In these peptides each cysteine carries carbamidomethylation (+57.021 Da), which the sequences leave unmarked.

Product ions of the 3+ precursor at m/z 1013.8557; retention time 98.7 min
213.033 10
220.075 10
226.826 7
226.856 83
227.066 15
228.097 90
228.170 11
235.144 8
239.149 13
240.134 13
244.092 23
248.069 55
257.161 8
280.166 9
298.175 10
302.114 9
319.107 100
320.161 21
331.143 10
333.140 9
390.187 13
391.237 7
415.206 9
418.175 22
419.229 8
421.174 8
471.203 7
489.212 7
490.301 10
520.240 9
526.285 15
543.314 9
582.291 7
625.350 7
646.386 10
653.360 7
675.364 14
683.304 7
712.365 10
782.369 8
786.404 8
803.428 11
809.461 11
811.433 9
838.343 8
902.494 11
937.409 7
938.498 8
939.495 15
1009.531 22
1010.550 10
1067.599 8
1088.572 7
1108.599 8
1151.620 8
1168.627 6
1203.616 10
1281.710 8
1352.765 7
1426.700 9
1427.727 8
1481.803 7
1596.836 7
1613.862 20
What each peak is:
333.14  y3+
675.36  y6+
803.43  y7+
902.49  y8+
1088.57  y9+
1613.86  y14+
248.07  b2+
319.11  b3+
418.18  b4+
489.21  b5+
838.34  b8+
937.41  b9+
1426.70  b13+
244.09  y2-H2O+
786.40  y7-NH3+
1596.84  y14-NH3+
471.20  b5-H2O+
220.08  a2+
280.17  int(PSI-H2O)
298.18  int(PSI)
320.16  int(YGV)
331.14  int(CAV)
391.24  int(YVK)
419.23  int(GVYV)
421.17  int(AEYG)
490.30  int(VYVK)
526.29  int(PSILD)
712.37  int(PSILDW)
Shortlist:
1. SCAVAEYGVYVKVPSILDWVQKTIAEN (99%)
Chemical formula: C138H215N33O42S | Bond coverage: 12 of 26 | Protein match: Haptoglobin (LOC100067869, F6XWM5) | Organism: Equus caballus | Measured neutral mass: 3038.545 Da | Residues the ladder does not order: S1-C2, E6-G8, Y10-V13, P14-D18, K22-I24, A25-N27

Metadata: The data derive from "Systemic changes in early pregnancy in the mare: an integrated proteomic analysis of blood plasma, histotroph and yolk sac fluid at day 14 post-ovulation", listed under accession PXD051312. Material from Equus caballus was analysed. Plasma lysed in Na2CO3 with inhibitors, sonicated, urea/thiourea denatured, reduced (DTT), alkylated (iodoacetamide), Lys-C/trypsin digested, lipids precipitated with formic acid, desalted; processed in batches of 12; LC-MS/MS on Orbitrap (Exactive Plus / Exploris 480). Conditions of this sample: health: non-pregnant; time: day 14 post-ovulation. Proteolysis was carried out with trypsin. Fragmentation | HCD.